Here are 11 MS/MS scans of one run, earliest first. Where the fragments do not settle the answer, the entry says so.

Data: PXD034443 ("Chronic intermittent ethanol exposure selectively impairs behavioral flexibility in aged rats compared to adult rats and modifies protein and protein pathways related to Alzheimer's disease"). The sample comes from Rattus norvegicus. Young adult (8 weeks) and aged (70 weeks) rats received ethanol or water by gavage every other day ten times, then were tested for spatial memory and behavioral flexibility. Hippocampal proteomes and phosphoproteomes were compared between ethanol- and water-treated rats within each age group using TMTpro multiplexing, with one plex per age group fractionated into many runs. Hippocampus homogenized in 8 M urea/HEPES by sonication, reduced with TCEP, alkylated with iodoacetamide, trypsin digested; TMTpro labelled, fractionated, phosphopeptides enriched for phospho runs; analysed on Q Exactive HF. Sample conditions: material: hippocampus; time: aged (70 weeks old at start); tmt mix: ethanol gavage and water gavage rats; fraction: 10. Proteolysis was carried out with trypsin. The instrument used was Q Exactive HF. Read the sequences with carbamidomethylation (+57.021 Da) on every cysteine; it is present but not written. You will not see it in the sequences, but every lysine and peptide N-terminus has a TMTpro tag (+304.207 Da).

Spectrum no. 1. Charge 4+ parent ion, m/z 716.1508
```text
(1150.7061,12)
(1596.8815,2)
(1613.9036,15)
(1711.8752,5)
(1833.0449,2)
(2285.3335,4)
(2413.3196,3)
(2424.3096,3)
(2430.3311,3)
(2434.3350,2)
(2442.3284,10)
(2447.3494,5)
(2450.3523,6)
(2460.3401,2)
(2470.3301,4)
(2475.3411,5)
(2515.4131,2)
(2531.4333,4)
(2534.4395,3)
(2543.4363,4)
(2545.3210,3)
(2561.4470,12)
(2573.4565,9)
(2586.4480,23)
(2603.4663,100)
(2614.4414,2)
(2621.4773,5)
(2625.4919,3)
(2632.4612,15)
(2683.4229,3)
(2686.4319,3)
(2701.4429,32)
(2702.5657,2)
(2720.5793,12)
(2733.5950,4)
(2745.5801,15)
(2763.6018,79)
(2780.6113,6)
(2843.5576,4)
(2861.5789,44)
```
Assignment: SSPAAKPGSTPSRPSS(+79.97)AKR (0.25) or SSPAAKPGSTPSRPS(+79.97)SAKR (0.20)
Fragment annotation (top candidate): p (2861.5789), y13-H3PO4 (1613.9036), b6 (1150.7061), y13 (1711.8752), y18 (2470.3301), y17-H3PO4 (2285.3335), b13 (1833.0449)

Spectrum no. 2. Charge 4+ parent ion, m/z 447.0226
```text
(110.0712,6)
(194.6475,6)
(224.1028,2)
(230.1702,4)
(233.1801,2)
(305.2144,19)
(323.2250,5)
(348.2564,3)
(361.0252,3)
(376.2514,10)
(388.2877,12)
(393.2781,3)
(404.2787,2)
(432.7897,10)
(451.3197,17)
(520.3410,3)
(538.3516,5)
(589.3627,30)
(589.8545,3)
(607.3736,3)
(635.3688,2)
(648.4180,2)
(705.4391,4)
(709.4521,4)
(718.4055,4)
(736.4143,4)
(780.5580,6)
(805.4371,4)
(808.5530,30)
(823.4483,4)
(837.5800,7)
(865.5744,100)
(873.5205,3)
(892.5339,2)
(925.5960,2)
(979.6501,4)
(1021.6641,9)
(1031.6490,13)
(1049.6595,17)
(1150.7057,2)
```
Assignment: AKGPSES(-18.01)SK (0.80) or AKGPSESS(-18.01)K (0.05)
Taxon: Rattus norvegicus
Fragment annotation (top candidate): b3 (865.5744), y3-H2O (589.3627), b2 (808.5530), cleaved tag (305.2144), y1 (451.3197), b5 (1049.6595), b5-H2O (1031.6490), b1 (376.2514), a5 (1021.6641), a3 (837.5800), a2 (780.5580), y2 (538.3516), y5-H2O (805.4371), y4 (736.4143), y5 (823.4483), y4-H2O (718.4055), b6(2+) (589.8545), y2-H2O (520.3410), y3 (607.3736), a1 (348.2564)

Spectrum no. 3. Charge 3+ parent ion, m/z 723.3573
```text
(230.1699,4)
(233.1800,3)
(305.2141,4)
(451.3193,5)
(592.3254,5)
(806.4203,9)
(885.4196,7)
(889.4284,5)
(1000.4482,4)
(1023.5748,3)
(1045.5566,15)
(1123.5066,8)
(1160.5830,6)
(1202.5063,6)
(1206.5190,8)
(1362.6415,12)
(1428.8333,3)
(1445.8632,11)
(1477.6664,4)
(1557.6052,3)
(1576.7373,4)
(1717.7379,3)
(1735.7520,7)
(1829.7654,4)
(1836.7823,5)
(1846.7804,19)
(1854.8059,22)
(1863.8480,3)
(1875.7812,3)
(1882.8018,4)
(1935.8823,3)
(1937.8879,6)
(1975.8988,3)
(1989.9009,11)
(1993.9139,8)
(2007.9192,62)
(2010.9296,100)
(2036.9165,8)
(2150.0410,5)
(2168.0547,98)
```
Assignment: no confident match

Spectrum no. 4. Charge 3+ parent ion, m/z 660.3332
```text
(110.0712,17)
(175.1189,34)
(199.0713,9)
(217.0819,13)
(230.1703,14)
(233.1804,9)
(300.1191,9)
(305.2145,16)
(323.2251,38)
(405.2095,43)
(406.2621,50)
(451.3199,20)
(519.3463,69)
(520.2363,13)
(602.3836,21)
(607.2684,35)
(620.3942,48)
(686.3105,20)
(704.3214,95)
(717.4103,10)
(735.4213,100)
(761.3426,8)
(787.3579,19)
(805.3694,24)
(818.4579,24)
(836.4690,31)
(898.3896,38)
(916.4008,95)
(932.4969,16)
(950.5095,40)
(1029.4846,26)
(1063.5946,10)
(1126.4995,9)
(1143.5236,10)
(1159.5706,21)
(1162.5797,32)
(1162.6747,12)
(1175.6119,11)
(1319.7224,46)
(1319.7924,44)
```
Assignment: TITDTNLET(-18.01)PSDTER (0.65) or TITDTNLE(-18.01)TPSDTER (0.25)
Fragment annotation (top candidate): b4 (735.4213), y6 (704.3214), y8 (916.4008), b2 (519.3463), b1 (406.2621), b3 (620.3942), y3 (405.2095), b6 (950.5095), y8-H2O (898.3896), y5 (607.2684), y1 (175.1189), b5 (836.4690), y9 (1029.4846), b5-H2O (818.4579), b3-H2O (602.3836), y6-H2O (686.3105), y7 (787.3579), cleaved tag (305.2145), b6-H2O (932.4969), int TD (217.0819), y4 (520.2363), b8-NH3 (1175.6119), b7 (1063.5946), y10 (1143.5236), b4-H2O (717.4103), int PSD (300.1191), int TD-H2O (199.0713), y10-NH3 (1126.4995)

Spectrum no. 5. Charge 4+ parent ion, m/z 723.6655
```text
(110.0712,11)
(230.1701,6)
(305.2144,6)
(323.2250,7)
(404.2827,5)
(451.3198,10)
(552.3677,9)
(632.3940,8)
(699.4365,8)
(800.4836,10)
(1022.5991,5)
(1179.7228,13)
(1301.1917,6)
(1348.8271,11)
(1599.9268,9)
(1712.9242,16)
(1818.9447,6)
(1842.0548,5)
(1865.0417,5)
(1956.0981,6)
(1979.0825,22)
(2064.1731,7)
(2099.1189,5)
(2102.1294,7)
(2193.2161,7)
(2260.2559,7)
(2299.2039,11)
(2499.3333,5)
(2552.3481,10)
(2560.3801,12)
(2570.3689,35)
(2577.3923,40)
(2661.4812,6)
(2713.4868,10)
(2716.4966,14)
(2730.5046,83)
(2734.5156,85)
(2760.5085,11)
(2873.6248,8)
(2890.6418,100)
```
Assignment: VIDKDGIHNLENITFTK and a sodium ion in place of a proton (+21.982 Da), position not fixed by the fragments (0.90)
Taxon: Rattus norvegicus
Fragment annotation: b12 (1979.0825), y12 (1712.9242), b5 (1179.7228), imm. H (110.0712), y1 (451.3198), y4 (800.4836), y2 (552.3677), b3 (632.3940), y3 (699.4365), y14 (2260.2559), b14 (2193.2161), cleaved tag (305.2144), b1 (404.2827), b11 (1865.0417)

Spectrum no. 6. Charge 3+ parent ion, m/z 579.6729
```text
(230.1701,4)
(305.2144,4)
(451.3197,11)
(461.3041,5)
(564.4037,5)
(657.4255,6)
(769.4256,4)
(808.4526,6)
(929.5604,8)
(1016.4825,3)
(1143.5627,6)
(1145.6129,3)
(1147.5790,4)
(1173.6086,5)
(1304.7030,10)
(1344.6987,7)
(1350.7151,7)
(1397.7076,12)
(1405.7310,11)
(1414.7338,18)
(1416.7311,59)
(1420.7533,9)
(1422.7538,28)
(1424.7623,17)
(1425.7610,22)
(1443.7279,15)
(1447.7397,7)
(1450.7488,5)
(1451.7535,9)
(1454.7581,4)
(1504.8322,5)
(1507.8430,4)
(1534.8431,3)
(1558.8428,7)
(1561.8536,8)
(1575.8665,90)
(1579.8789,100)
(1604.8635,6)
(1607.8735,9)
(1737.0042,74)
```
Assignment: unidentified

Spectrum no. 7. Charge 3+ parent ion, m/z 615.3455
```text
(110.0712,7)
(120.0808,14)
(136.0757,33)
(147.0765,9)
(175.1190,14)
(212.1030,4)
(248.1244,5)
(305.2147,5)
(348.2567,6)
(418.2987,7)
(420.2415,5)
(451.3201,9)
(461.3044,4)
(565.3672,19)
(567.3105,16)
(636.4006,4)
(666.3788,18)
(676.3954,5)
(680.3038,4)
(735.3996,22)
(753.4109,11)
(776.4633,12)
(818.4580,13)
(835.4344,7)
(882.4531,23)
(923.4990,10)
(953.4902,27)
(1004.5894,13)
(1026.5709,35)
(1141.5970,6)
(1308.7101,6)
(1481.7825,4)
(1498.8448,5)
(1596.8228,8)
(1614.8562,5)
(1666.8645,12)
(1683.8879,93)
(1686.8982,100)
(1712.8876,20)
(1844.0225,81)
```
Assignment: GVLEDIQLNLFTR and a sodium ion in place of a proton (+21.982 Da), position not fixed by the fragments (0.40)
Fragment annotation: p (1844.0225), y1 (175.1190), imm. F (120.0808), y8 (1004.5894), b9 (1308.7101), y9 (1141.5970), cleaved tag (305.2147), b2 (461.3044)

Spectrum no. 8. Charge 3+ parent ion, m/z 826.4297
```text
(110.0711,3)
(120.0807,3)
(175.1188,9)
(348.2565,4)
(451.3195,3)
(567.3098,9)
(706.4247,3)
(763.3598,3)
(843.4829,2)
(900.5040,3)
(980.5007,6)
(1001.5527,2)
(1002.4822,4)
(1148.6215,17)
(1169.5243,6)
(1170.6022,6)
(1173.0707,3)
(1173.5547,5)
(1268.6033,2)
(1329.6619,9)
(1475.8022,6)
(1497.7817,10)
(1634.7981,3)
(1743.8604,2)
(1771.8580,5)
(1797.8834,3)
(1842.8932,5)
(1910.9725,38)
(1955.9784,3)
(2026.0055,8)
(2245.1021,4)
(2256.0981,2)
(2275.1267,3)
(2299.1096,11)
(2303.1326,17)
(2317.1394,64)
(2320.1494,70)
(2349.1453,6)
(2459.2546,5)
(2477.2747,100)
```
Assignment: FDLGQDVIDFTGHALALYR + a sodium ion in place of a proton (+21.982 Da) (site open) (0.90)
Taxon: Rattus norvegicus
Fragment annotation: p (2477.2747), y17 (1910.9725), y10 (1148.6215), y13 (1497.7817), b9 (1329.6619), y1 (175.1188), b2 (567.3098), y18 (2026.0055), b6 (980.5007), b14 (1842.8932), b13 (1771.8580), b15 (1955.9784), b12 (1634.7981), imm. H (110.0711), imm. F (120.0807), y6 (706.4247), y8 (900.5040), y16 (1797.8834), y7 (843.4829), y9 (1001.5527), y11-NH3 (1268.6033), a13 (1743.8604)

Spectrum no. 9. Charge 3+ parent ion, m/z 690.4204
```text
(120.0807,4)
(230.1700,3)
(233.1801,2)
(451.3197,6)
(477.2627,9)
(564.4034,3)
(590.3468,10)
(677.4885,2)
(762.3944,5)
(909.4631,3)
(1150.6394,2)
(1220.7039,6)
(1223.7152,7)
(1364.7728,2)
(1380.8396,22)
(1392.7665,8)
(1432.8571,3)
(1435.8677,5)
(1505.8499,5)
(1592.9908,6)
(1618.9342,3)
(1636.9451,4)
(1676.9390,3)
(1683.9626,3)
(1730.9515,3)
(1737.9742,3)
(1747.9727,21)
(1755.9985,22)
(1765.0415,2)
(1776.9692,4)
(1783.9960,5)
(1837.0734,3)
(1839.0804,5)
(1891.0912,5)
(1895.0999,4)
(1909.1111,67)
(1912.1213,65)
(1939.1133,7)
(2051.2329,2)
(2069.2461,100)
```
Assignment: GDLVPSGVVLELLK and a sodium ion in place of a proton (+21.982 Da), position not fixed by the fragments (0.40)
Fragment annotation: p (2069.2461), y10 (1380.8396), b3 (590.3468), b2 (477.2627), b11 (1392.7665), y12 (1592.9908), y1 (451.3197), b12 (1505.8499), b13 (1618.9342), y2 (564.4034), y3 (677.4885), a11 (1364.7728)

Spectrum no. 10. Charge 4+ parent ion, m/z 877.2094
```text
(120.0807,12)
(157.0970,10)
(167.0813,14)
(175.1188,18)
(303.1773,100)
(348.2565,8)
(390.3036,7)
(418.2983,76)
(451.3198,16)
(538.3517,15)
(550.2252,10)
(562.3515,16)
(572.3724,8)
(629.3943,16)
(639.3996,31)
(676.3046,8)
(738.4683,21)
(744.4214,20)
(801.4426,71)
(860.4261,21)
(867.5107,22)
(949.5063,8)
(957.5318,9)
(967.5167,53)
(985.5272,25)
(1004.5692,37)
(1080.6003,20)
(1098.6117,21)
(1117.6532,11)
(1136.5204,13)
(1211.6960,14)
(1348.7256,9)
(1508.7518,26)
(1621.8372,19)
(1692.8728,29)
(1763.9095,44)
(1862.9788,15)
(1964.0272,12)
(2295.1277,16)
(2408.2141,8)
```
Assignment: LPGGN(+0.98)GPSILSDETVAAICCALHEVTSK (0.99)
Intensity explained: 74%
Bonds covered: 22 of 27
Residues the ladder does not order: P2-G3, P7-S8, S11-E13, C20-A21
Fragment annotation: b1 (418.2983), b6 (801.4426), b8-H2O (967.5167), y13 (1763.9095), y6 (1004.5692), y3 (639.3996), y12 (1692.8728), y10 (1508.7518), b8 (985.5272), y5 (867.5107), b9 (1098.6117), y4 (738.4683), b9-H2O (1080.6003), b5 (744.4214), y11 (1621.8372), b4 (629.3943), y18 (2295.1277), y1 (451.3198), y2 (538.3517), y14 (1862.9788), b10 (1211.6960), y15 (1964.0272), y7 (1117.6532), y9 (1348.7256), a8 (957.5318), b3 (572.3724), y19 (2408.2141), a1 (390.3036)

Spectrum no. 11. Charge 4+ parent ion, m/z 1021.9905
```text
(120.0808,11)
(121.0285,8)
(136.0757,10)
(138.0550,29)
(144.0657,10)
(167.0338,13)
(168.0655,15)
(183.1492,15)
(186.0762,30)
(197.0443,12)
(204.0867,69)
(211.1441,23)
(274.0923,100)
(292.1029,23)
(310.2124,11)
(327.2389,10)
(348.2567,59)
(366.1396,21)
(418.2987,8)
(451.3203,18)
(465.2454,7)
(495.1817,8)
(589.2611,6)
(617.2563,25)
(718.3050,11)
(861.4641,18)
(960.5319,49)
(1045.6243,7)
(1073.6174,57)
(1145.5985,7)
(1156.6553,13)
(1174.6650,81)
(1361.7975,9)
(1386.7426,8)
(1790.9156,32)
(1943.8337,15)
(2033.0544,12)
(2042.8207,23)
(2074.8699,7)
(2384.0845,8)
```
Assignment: CPDGGDNADTTNTALNMPVIPMNTIAEAVIEMINR with a sodium ion in place of a proton (+21.982 Da); the site is not settled (0.40)
Fragment annotation: b16 (1943.8337), b20 (2384.0845), b1 (465.2454), y10 (1145.5985), b17 (2074.8699)